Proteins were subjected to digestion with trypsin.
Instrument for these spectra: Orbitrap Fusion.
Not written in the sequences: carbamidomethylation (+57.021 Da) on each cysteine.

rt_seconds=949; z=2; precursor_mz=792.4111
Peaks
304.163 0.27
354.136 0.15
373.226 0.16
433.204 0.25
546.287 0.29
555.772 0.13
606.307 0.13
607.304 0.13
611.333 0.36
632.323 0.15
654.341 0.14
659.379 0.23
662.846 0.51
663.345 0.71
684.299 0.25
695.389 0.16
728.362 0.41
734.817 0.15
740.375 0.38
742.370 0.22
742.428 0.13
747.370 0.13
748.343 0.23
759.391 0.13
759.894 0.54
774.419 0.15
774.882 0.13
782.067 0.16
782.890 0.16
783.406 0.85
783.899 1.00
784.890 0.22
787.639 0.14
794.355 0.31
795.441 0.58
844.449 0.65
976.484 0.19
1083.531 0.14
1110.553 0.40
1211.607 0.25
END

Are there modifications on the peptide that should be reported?
None to report.

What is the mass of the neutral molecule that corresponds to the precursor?
The neutral mass is 1582.808 Da, from (m/z − 1.00728) × 2.

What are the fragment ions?
- 304.163: y2
- 433.204: y3
- 546.287: y4
- 659.379: y5
- 844.449: y7
- 1110.553: y9
- 555.772: y9++
- 1211.607: y10
- 606.307: y10++
- 662.846: y11++
- 728.362: y12++
- 373.226: b3
- 611.333: b5
- 740.375: b6
- 654.341: y11-NH3++
- 632.323: b11-NH3++
- 783.406: precursor-H2O++
- 783.899: precursor-NH3++
- 663.345: y11++ iso1

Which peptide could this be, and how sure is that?
  KMLTHEGQIIEER [0.99]

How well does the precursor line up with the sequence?
That is an error of -3.8 ppm, since the calculated m/z is 792.4141.

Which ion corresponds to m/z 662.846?
m/z 662.846 corresponds to y11++, i.e. the last 11 residues (LTHEGQIIEER), charge 2+.

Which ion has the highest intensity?
The peak at m/z 783.899 belongs to precursor-NH3++, i.e. the whole peptide after loss of ammonia.